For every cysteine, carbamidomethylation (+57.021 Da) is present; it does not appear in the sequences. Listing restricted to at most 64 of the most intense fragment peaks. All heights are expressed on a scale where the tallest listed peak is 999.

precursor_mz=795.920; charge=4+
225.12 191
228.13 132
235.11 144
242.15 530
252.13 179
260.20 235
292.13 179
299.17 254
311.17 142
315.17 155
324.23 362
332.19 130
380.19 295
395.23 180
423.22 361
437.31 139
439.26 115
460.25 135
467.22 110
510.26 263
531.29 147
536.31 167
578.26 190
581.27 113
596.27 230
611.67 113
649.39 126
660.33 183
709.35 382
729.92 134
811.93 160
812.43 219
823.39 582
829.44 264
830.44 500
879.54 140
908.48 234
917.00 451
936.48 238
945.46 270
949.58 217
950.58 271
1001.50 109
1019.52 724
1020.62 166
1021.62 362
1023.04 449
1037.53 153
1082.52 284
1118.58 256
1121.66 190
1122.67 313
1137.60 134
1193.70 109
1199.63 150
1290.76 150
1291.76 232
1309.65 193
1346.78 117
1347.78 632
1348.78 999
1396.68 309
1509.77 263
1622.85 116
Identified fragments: 332.19: y3, 460.25: y4, 531.29: y5, 660.33: y6, 830.44: y8, 945.46: y9, 1082.52: y10, 1309.65: y12, 1396.68: y13, 1509.77: y14, 1622.85: y15, 811.93: y15(2+), 917.00: y17(2+), 611.67: y17(3+), 1023.04: y19(2+), 380.19: b3, 467.22: b4, 596.27: b5, 709.35: b6, 823.39: b7, 936.48: b8, 1037.53: b9, 315.17: y3-NH3, 812.43: y8-H2O, 908.48: y17-NH3(2+), 225.12: b2-H2O, 578.26: b5-H2O, 1019.52: b9-H2O, 510.26: b9-H2O(2+), 228.13: int(IN), 324.23: int(PIL), 423.22: int(PDPI), 437.31: int(PILL), 439.26: int(DPIL), 536.31: int(PDPIL), 649.39: int(PDPILL)
Putative peptide: EIHSEINLTVPDPILLSNLHDGLEAQNAK
Confidence: almost certain, 99%
Lower-ranked matches: none
Mods: none
Elemental formula: C139H226N38O47
Explained intensity: 57%
Bond coverage: 20 of 28
Source protein: Proteasome activator complex subunit 3 (psme3, A0A8C4HTY6)
Residues: 62-90
Observed mass: 3179.651 Da
Order taken from the database: E1-H3, P11-D12, P13-I14, N18-L19, G22-L23, N27-K29

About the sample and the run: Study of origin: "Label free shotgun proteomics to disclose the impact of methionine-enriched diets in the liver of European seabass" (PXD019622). Organism(s): Dicentrarchus labrax. European seabass juveniles were fed plant-based diets with four dietary methionine levels (0.77%, 1%, 1.36% and 1.66% w/w; 1% is the reference diet) for 85 days in triplicate tanks. Liver proteomes of three fish per tank (nine per diet) were compared by label-free shotgun proteomics to assess the hepatic response to methionine supplementation. The sample: material: liver; time: 85 days of feeding. Protease used: trypsin. Acquired on Q Exactive.